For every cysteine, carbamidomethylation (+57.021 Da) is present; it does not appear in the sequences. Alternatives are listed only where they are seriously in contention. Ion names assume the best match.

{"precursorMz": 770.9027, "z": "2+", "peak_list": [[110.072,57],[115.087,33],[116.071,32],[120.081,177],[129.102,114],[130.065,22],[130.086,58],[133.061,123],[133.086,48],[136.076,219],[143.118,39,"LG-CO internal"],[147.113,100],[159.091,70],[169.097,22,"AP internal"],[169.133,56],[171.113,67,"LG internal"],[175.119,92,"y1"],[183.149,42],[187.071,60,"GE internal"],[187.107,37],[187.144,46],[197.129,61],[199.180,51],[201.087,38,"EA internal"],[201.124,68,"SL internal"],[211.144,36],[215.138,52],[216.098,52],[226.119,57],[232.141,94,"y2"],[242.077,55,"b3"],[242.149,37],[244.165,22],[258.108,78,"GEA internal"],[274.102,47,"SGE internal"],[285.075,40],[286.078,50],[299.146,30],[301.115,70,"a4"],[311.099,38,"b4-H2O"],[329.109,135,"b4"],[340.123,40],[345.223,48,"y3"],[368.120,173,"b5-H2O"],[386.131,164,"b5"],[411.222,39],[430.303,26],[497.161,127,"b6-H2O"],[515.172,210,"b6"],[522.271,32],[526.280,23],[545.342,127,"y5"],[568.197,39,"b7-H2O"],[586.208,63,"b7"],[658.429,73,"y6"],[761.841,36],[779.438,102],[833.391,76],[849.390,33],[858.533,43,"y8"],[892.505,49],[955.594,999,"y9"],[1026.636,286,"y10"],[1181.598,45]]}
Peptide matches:
#1 SN[-17.0265]GSGEAPSLISLLGR: 0.70
#2 something unlisted: 0.30
Observed mass: 1539.791 Da

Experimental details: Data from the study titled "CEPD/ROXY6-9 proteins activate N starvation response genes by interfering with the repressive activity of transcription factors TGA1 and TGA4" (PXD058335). Species of origin: Arabidopsis thaliana. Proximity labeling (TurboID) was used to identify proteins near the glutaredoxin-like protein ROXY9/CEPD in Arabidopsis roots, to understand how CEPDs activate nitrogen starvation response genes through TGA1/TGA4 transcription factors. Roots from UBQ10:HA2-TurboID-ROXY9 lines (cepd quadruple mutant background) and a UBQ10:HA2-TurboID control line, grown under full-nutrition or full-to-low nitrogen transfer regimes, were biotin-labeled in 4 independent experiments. Experimental condition: strain: Col-0; material: root; treatment: biotin 150 µM, 1 h; extract: streptavidin pull-down of biotinylated proteins. Protease used: trypsin. Instrument of acquisition: Q Exactive HF. The peak lists were processed by MaxQuant, which moves fragments of known charge to their 1+ m/z.